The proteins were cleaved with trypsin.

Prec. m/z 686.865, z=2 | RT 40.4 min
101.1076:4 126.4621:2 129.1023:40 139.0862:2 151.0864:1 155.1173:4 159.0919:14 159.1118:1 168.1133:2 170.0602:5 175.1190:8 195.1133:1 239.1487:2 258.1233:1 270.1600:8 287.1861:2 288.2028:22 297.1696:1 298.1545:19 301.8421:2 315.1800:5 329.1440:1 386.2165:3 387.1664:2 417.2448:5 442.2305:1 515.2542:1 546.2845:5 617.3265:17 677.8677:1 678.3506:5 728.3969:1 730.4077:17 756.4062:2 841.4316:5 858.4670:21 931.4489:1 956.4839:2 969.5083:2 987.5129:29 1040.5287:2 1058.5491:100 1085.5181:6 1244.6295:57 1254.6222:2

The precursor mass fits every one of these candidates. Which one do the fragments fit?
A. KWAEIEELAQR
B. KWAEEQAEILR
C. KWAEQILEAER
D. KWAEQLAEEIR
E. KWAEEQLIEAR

Option D. Matches (b and y ions) = 8 for A, 10 for B, 11 for C, 16 for D and 8 for E.

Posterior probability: 99%
Ion assignments: 1058.5491 -> y9+, 1244.6295 -> y10+, 987.5129 -> y8+, 288.2028 -> y2+, 858.4670 -> y7+, 298.1545 -> b2-NH3+, 730.4077 -> y6+, 617.3265 -> y5+, 159.0919 -> immonium W, 175.1190 -> y1+, 1085.5181 -> b9+, 315.1800 -> b2+, 417.2448 -> y3+, 546.2845 -> y4+, 678.3506 -> parent-NH3++, 841.4316 -> y7-NH3+, 101.1076 -> a1+, 386.2165 -> b3+, 956.4839 -> b8+, 1040.5287 -> y9-H2O+, 756.4062 -> b6+, 387.1664 -> internal WAE, 969.5083 -> y8-H2O+, 287.1861 -> a2+, 258.1233 -> internal WA, 442.2305 -> internal AEQL, 515.2542 -> b4+, 297.1696 -> b2-H2O+, 677.8677 -> parent-H2O++, 329.1440 -> internal AEQ